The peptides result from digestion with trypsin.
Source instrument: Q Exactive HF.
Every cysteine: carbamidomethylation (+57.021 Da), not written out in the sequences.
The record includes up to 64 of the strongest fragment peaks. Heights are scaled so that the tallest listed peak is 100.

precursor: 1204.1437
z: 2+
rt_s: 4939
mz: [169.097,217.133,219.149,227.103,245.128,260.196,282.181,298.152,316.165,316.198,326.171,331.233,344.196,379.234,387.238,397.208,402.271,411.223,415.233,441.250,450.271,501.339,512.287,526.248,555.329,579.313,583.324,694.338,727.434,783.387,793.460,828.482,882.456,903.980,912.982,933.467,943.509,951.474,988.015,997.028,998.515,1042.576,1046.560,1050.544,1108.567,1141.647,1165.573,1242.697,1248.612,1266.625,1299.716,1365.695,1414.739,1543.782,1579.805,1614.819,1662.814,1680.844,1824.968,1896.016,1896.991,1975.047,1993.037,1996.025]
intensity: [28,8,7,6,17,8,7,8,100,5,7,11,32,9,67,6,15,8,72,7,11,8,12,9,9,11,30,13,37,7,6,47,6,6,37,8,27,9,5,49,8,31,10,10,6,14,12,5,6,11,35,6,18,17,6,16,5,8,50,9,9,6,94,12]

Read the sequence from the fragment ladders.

The precursor is at m/z 1204.1437, its charge is 2+, and its neutral mass is 2406.273 Da.

y series from the C-terminal end, starting value H2O + H+ (19.018):
y2 260.196: +241.178 = a mass that would fit K + L/I
y3 331.233: +71.037 = A
y4 402.271: +71.038 = A
y5 501.339: +99.068 = V
y7 727.434: +226.095 = a mass that would fit E + P
y8 828.482: +101.048 = T
y9 943.509: +115.027 = D
y10 1042.576: +99.067 = V
y11 1141.647: +99.071 = V
y12 1242.697: +101.050 = T
y13 1299.716: +57.019 = G
y14 1414.739: +115.023 = D
y15 1543.782: +129.043 = E
y16 1614.819: +71.037 = A
y18 1824.968: +210.149 = a mass that would fit L/I + P
From the final y ion to the full peptide (MH+): 582.31 = an unassigned stretch

b-ion series, N-terminus onward, starting at 1.007 (a proton):
b2 169.097: +168.090 = a mass that would fit A + P
b3 316.165: +147.068 = F
b4 415.233: +99.068 = V
b5 512.287: +97.054 = P
b6 583.324: +71.037 = A
b8 793.460: +210.136 = a mass that would fit L/I + P
b 1108.567: +315.107 = a mass that would fit E + W
b 1266.625: +158.058 = a mass that would fit A + S, or G + T
b 1365.695: +99.070 = V
b 1579.805: +214.110 = a mass that would fit D + V
b 1680.844: +101.039 = T

That gives {168.090}FVPA{210.136}AEDGTVVDT{226.095}VAA{241.178}; these steps do not settle the rest.

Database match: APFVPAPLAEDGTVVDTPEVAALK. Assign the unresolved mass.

- AP: calculated 168.090, observed 168.090
- PL: calculated 210.137, observed 210.136
- PE: calculated 226.095, observed 226.095
- LK: calculated 241.179, observed 241.178
Calculated mass 2406.268 Da; observed 2406.273 Da.

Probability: 99%
Assignments: 260.196 -> y2; 331.233 -> y3; 402.271 -> y4; 501.339 -> y5; 727.434 -> y7; 828.482 -> y8; 943.509 -> y9; 1042.576 -> y10; 1141.647 -> y11; 1242.697 -> y12; 1299.716 -> y13; 1414.739 -> y14; 1543.782 -> y15; 1614.819 -> y16; 1824.968 -> y18; 912.982 -> y18^2; 1993.037 -> y20; 997.028 -> y20^2; 1046.560 -> y21^2; 169.097 -> b2; 316.165 -> b3; 415.233 -> b4; 512.287 -> b5; 583.324 -> b6; 793.460 -> b8; 1108.567 -> b11; 1266.625 -> b13; 1365.695 -> b14; 1579.805 -> b16; 1680.844 -> b17; 903.980 -> y18-18^2; 1975.047 -> y20-18; 988.015 -> y20-18^2; 298.152 -> b3-18; 387.238 -> a4; 555.329 -> a6; 217.133 -> internal-PF-28; 227.103 -> internal-PE; 245.128 -> internal-PF; 282.181 -> internal-APL; 326.171 -> internal-PEV; 344.196 -> internal-PFV; 379.234 -> internal-PAPL; 397.208 -> internal-PEVA; 411.223 -> internal-PLAE; 441.250 -> internal-PFVP; 450.271 -> internal-PAPLA; 526.248 -> internal-PLAED; 579.313 -> internal-PAPLAE